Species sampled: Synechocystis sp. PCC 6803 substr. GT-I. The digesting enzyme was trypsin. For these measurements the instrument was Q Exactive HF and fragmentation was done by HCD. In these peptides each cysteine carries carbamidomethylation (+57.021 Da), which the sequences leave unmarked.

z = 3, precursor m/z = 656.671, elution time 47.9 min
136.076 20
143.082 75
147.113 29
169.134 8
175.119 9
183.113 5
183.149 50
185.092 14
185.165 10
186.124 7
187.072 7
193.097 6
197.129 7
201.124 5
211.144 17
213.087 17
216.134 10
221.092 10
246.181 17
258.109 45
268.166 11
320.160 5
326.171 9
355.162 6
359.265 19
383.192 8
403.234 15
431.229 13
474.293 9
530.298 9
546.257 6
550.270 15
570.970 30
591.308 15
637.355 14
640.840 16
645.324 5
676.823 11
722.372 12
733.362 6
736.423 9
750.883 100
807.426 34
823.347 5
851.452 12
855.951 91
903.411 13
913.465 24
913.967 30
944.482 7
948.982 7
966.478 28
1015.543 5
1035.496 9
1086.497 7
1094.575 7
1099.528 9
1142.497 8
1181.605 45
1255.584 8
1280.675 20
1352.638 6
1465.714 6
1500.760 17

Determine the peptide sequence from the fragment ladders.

Neutral precursor mass: 1966.991 Da, from m/z 656.671 at charge 3+.

The y ions, taken from the C-terminus, build up from water plus a proton (19.018):
y1 147.113: +128.095 = K
y2 246.181: +99.068 = V
y3 359.265: +113.084 = L/I
y4 474.293: +115.028 = D
y5 637.355: +163.062 = Y
y6 736.423: +99.068 = V
y7 851.452: +115.029 = D
y8 966.478: +115.026 = D
y9 1094.575: +128.097 = K
y10 1181.605: +87.030 = S
y11 1280.675: +99.070 = V
y13 1500.760: +220.085 = a gap that may be G + Y (this step gives no order)
What remains between the final y ion and the whole peptide (MH+)? 467.24 = residues not identified by this step

b series, read from the N-terminus, starting from a proton (1.007):
b2 143.082: +142.075 = a gap consistent with A + A
b3 258.109: +115.027 = D
b4 355.162: +97.053 = P

From b 355.162, y 1500.760 and the neutral mass: 113.08 = L/I

Combined: [gap 142.075]DPL[gap 220.085]VSKDDVYDLVK. These steps give only the mass of each gap. Mass does not tell L from I, so L stands for either.

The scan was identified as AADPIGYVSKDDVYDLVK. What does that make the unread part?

- AA: calculated 142.074, observed 142.075
- GY: calculated 220.085, observed 220.085
Its calculated mass is 1966.989 Da, and the precursor gives 1966.991.

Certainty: 99%
Ions assigned: 136.076 = Y immonium, 143.082 = b2, 147.113 = y1, 183.149 = int PI-CO, 185.092 = int DP-CO, 187.072 = int AD, 193.097 = int GY-CO, 211.144 = int PI, 213.087 = int DP, 216.134 = int SK, 221.092 = int GY, 246.181 = y2, 258.109 = b3, 268.166 = int PIG, 320.160 = int GYV, 326.171 = int DPI, 355.162 = b4, 359.265 = y3, 383.192 = int DPIG, 431.229 = int PIGY, 474.293 = y4, 530.298 = int PIGYV, 550.270 = b11-H2O++, 570.970 = y15+++, 591.308 = y10++, 637.355 = y5, 640.840 = y11++, 722.372 = y12++, 736.423 = y6, 750.883 = y13++, 807.426 = y14++, 851.452 = y7, 855.951 = y15++, 913.465 = y16++, 913.967 = y16++ isotope, 948.982 = y17++, 966.478 = y8, 1094.575 = y9, 1181.605 = y10, 1280.675 = y11, 1500.760 = y13